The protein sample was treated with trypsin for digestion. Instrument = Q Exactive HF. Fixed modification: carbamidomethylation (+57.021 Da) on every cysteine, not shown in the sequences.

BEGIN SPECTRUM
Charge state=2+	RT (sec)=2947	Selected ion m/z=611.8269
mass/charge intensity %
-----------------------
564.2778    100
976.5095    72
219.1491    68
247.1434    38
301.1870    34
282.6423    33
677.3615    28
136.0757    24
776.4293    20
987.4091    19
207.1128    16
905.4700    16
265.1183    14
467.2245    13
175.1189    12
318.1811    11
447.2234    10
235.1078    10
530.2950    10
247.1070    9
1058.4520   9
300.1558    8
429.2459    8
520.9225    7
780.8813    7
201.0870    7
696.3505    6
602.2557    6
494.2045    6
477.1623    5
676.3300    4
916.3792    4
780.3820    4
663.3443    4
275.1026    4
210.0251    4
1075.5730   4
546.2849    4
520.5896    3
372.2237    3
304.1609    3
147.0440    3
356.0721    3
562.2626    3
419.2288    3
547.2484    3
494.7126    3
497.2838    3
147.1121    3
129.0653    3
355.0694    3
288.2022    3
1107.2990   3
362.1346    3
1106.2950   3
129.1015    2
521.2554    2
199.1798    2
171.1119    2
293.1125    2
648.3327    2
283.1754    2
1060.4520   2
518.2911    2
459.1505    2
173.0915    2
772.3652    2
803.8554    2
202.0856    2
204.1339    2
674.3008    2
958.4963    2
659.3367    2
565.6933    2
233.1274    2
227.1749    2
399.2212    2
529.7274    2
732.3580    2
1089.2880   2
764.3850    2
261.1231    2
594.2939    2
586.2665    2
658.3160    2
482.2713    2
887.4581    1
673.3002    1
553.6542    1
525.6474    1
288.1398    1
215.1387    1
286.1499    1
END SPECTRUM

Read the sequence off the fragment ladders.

The 2+ precursor ion, m/z 611.8269, has neutral mass 1221.639 Da.

y-ion series, C-terminus onward, starting at 19.018 (water plus a proton):
y1 147.1121: +128.0943 = K
y2 204.1339: +57.0218 = G
y3 301.1870: +97.0531 = P
y4 372.2237: +71.0367 = A
y5 429.2459: +57.0222 = G
y6 530.2950: +101.0491 = T
y7 677.3615: +147.0665 = F
y8 776.4293: +99.0678 = V
y9 905.4700: +129.0407 = E
y10 976.5095: +71.0395 = A
y11 1075.5730: +99.0635 = V
Spacing between the final y ion and MH+: 147.07 = F

b ladder (N-terminus first), start = proton (1.007):
b2 247.1434: +246.1361 = perhaps F + V (order unknown)
b3 318.1811: +71.0377 = A
b4 447.2234: +129.0423 = E

We match the spectrum to FVAEVFTGAPGK, calculated mass 1221.639 Da.

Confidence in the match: 0.99
Annotation:
* 147.1121 = y1 +K
* 204.1339 = y2 +G
* 301.1870 = y3 +P
* 372.2237 = y4 +A
* 429.2459 = y5 +G
* 530.2950 = y6 +T
* 677.3615 = y7 +F
* 776.4293 = y8 +V
* 905.4700 = y9 +E
* 976.5095 = y10 +A
* 1075.5730 = y11 +V
* 247.1434 = b2 +FV
* 318.1811 = b3 +A
* 447.2234 = b4 +E
* 129.1015 = y1-H2O
* 283.1754 = y3-H2O
* 887.4581 = y9-H2O
* 958.4963 = y10-H2O
* 219.1491 = a2
* 419.2288 = a4
* 129.0653 = internal GA
* 171.1119 = internal VA
* 173.0915 = internal AE-CO
* 201.0870 = internal AE
* 300.1558 = internal VAE
* 399.2212 = internal VAEV